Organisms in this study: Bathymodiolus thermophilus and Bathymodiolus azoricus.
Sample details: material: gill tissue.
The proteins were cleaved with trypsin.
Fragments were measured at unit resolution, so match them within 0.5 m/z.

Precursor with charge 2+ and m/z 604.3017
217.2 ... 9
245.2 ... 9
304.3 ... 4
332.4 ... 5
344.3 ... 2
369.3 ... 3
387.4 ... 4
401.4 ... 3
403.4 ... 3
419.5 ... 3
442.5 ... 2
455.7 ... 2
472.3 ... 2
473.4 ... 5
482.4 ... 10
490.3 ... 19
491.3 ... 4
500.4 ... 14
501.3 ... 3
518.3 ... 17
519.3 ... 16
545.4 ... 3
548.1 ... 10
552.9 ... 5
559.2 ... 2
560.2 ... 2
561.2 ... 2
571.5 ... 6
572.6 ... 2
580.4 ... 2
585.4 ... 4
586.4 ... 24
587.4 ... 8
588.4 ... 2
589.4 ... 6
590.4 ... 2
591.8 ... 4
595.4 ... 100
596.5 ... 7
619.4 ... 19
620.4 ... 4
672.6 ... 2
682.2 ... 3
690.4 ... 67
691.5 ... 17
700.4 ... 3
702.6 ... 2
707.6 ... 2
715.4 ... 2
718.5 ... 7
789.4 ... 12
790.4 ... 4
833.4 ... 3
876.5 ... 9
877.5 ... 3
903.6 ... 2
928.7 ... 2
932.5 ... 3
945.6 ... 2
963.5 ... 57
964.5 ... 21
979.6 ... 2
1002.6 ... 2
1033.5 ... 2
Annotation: y3 +VER at 403.4; y4 +S at 490.3; y5 +E at 619.4; y6 +A at 690.4; y7 +V at 789.4; y8 +S at 876.5; y9 +S at 963.5; y9^2 at 482.4; y10^2 +M at 548.1; b2 +LM at 245.2; b5 +SSV at 518.3; b6 +A at 589.4; b7 +E at 718.5; b10 +SVE at 1033.5; y4-18 at 472.3; b4-18 at 401.4; b5-18 at 500.4; b7-18 at 700.4; a2 at 217.2; parent-18^2 at 595.4; y4 13C at 491.3; b5-18 13C at 501.3; b6 13C at 590.4; y5 13C at 620.4; y6 13C at 691.5; y7 13C at 790.4; y8 13C at 877.5; y9 13C at 964.5
Best candidate: LMSSVAESVER
Probability: 99%
Competing matches: n/a
Monoisotopic mass: 1206.5914 Da; Precursor error: -2.1 ppm; Backbone bonds with an ion: 9 of 10; Neutral mass: 1206.589 Da; Order not shown by the fragments: V9-E10